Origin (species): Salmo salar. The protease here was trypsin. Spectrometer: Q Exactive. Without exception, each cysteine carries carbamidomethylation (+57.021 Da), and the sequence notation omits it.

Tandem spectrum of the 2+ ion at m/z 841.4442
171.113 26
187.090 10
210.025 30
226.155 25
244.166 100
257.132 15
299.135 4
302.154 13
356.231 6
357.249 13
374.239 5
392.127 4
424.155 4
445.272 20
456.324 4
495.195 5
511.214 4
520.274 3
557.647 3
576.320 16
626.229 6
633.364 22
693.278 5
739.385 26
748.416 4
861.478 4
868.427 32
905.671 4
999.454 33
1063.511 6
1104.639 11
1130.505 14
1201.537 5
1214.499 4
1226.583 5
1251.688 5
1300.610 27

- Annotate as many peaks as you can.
    226.155 y2-H2O
  244.166 y2
  299.135 b3-H2O
  357.249 y3
  456.324 y4
  520.274 internal KEYV
  693.278 b6
  748.416 y6
  1063.511 b9
  1104.639 y9
  1226.583 b10
  1251.688 y10

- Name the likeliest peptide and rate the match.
  TSQNFDIKEYVLPK
Estimated confidence: 99%

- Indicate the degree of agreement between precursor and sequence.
  The computed m/z is 841.4434; the error is therefore +0.9 ppm.

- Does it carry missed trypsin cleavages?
  1 missed, following K8.

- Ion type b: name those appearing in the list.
  b6, b9 and b10.

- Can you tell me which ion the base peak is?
  The ion y2 gives the peak at m/z 244.166; it corresponds to the last 2 residues (PK), charge 1+.